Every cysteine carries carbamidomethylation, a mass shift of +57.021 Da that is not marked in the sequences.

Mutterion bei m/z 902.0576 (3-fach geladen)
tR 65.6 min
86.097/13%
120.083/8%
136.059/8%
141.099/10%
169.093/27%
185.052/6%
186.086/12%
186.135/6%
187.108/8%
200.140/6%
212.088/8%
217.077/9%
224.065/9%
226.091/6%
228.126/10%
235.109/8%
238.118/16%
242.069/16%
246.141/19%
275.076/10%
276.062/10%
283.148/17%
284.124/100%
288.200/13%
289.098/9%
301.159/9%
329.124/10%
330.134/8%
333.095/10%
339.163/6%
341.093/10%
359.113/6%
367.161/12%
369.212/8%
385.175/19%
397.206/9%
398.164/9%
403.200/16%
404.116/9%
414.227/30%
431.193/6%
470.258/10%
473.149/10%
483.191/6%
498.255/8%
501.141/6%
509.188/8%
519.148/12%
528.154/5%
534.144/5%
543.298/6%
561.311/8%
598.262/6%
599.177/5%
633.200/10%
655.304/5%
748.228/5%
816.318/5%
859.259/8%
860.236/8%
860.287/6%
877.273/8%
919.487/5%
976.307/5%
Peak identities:
246.14,y2
414.23,y4
561.31,y5
276.06,b2
333.10,b3
404.12,b4
519.15,b5
633.20,b6
748.23,b7
877.27,b8
976.31,b9
397.21,y4-NH3
501.14,b5-H2O
859.26,b8-H2O
860.24,b8-NH3
284.12,int(PAD)
289.10,int(CGA)
329.12,int(CPA)
359.11,int(NDE)
385.18,int(PASE)
431.19,int(PADF)
498.26,int(PASEL)
86.10,immonium L/I
120.08,immonium F
Proposed peptide: DCGADNDEVINCPASELPADFPANL [0.90]
Mass error: +3.0 ppm
Matched intensity: 48%
Cleavages seen: 11 of 24
Observed mass: 2703.151 Da

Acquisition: Protease: trypsin.